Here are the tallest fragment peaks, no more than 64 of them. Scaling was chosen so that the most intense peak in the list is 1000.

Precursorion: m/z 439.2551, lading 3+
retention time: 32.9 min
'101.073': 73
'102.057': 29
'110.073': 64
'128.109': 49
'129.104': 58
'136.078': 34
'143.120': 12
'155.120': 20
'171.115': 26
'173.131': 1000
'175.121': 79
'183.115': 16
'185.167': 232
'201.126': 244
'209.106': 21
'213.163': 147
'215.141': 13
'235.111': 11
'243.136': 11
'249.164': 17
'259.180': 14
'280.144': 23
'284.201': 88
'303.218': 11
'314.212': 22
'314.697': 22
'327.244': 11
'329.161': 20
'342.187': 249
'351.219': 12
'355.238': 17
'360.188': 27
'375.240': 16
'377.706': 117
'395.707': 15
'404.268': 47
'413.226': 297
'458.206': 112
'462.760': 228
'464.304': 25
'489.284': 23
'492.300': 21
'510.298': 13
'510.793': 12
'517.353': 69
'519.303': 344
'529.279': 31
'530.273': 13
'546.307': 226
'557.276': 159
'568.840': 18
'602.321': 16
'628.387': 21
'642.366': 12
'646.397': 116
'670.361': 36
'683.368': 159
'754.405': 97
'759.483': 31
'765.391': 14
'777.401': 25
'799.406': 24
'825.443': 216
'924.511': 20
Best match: RGDEVIELTKR
Reliability: 0.90
Modifications: none | Intensity explained: 16% | Bonds covered: 8 of 10 | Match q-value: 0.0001 | Organism: Carnobacterium divergens
What each peak is: Imm-E at 102.057 | y1 at 175.121 | y4²⁺ at 259.180 | y2 at 303.218 | y5-H2O²⁺ at 314.697 | b3 at 329.161 | y3 at 404.268 | b4 at 458.206 | y4 at 517.353 | a5 at 529.279 | b5 at 557.276 | y5-H2O at 628.387 | a6 at 642.366 | y5 at 646.397 | b6 at 670.361 | y6 at 759.483 | b7 at 799.406

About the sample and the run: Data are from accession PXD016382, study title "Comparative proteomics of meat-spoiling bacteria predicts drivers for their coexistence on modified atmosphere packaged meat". The sample: material: bacterial cells; medium: meat simulation medium; time: exponential growth phase. The enzyme used for digestion was trypsin. Mass spectrometer Q Exactive HF-X, fragmentation HCD.